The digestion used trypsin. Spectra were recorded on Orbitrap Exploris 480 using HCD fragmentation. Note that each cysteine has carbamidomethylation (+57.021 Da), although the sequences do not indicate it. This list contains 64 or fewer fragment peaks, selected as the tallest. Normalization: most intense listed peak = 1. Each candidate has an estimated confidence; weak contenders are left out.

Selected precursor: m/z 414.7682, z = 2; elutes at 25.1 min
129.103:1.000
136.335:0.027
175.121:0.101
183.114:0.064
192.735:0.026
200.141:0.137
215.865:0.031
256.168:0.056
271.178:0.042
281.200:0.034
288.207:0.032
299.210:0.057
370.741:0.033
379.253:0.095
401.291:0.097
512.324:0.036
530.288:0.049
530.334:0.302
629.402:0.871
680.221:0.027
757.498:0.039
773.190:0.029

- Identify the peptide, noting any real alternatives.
  AKVEILR
Match confidence: 99%

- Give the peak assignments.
  175.121 y1, 183.114 b2-NH3, 200.141 b2, 271.178 y2-NH3, 281.200 b3-H2O, 288.207 y2, 299.210 b3, 370.741 y6-NH3++, 379.253 y6++, 401.291 y3, 512.324 y4-H2O, 530.334 y4, 629.402 y5, 757.498 y6

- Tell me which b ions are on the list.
  b2 and b3.

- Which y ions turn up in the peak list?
  y1, y2, y3, y4, y5 and y6.

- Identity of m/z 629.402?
  m/z 629.402 is assigned as y5, that is, the last 5 residues (VEILR), charge 1+.

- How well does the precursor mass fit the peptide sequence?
  Computed m/z 414.7687, giving -1.3 ppm error.